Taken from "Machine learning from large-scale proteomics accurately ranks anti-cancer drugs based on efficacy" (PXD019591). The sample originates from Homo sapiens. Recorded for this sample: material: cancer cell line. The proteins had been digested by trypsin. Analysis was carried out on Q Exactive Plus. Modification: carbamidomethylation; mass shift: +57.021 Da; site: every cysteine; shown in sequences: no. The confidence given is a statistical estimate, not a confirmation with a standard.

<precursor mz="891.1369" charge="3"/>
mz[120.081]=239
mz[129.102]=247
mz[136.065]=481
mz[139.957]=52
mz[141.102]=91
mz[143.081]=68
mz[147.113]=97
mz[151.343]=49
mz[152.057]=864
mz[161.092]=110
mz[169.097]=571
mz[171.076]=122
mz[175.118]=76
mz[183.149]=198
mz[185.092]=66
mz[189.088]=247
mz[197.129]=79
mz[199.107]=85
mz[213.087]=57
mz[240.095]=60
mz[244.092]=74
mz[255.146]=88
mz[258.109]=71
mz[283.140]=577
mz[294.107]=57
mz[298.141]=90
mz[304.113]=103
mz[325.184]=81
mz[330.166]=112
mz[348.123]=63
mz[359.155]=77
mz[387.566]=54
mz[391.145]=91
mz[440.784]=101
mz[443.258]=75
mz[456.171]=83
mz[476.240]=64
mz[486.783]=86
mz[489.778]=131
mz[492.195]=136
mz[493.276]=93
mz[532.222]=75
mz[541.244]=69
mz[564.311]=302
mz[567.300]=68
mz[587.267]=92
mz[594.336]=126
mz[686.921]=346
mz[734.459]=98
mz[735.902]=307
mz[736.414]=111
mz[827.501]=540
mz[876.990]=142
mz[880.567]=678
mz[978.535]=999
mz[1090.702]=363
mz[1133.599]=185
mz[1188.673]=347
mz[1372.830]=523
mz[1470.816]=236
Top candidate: TSSTDLSDIPALPANPIPVIKNS[Phospho]IK
Reliability: probable, 90%
Chemical formula: C115H196N29O41P
Calculated mass: 2670.3881 Da
Precursor error: +0.3 ppm
Explained intensity: 67%
Backbone bonds with an ion: 7 of 24
From protein: Poly(A) polymerase alpha (PAPOLA, P51003)
Residues: 716-740
Protein's organism: Homo sapiens
Neutral mass: 2670.389 Da
Annotation:
mz[120.081]=239 "unknown"
mz[129.102]=247 "y1-H2O"
mz[136.065]=481 "unknown"
mz[139.957]=52 "unknown"
mz[141.102]=91 "int PA-CO"
mz[143.081]=68 "unknown"
mz[147.113]=97 "y1"
mz[151.343]=49 "unknown"
mz[152.057]=864 "unknown"
mz[161.092]=110 "a2"
mz[169.097]=571 "int PA"
mz[171.076]=122 "b2-H2O"
mz[175.118]=76 "unknown"
mz[183.149]=198 "unknown"
mz[185.092]=66 "unknown"
mz[189.088]=247 "b2"
mz[197.129]=79 "int PV"
mz[199.107]=85 "unknown"
mz[213.087]=57 "unknown"
mz[240.095]=60 "unknown"
mz[244.092]=74 "unknown"
mz[255.146]=88 "unknown"
mz[258.109]=71 "b3-H2O"
mz[283.140]=577 "int PAN"
mz[294.107]=57 "unknown"
mz[298.141]=90 "unknown"
mz[304.113]=103 "int STD"
mz[325.184]=81 "unknown"
mz[330.166]=112 "int TDL"
mz[348.123]=63 "unknown"
mz[359.155]=77 "b4-H2O"
mz[387.566]=54 "unknown"
mz[391.145]=91 "int SSTD"
mz[440.784]=101 "y8-H3PO4^2"
mz[443.258]=75 "y4-H3PO4"
mz[456.171]=83 "unknown"
mz[476.240]=64 "unknown"
mz[486.783]=86 "unknown"
mz[489.778]=131 "y8^2"
mz[492.195]=136 "b5"
mz[493.276]=93 "int PANPI"
mz[532.222]=75 "unknown"
mz[541.244]=69 "y4"
mz[564.311]=302 "int PALPAN"
mz[567.300]=68 "unknown"
mz[587.267]=92 "b6-H2O"
mz[594.336]=126 "unknown"
mz[686.921]=346 "y13-H3PO4^2"
mz[734.459]=98 "unknown"
mz[735.902]=307 "y13^2"
mz[736.414]=111 "unknown"
mz[827.501]=540 "y16-H3PO4^2"
mz[876.990]=142 "unknown"
mz[880.567]=678 "y8-H3PO4"
mz[978.535]=999 "y8"
mz[1090.702]=363 "y10-H3PO4"
mz[1133.599]=185 "unknown"
mz[1188.673]=347 "y10"
mz[1372.830]=523 "y13-H3PO4"
mz[1470.816]=236 "y13"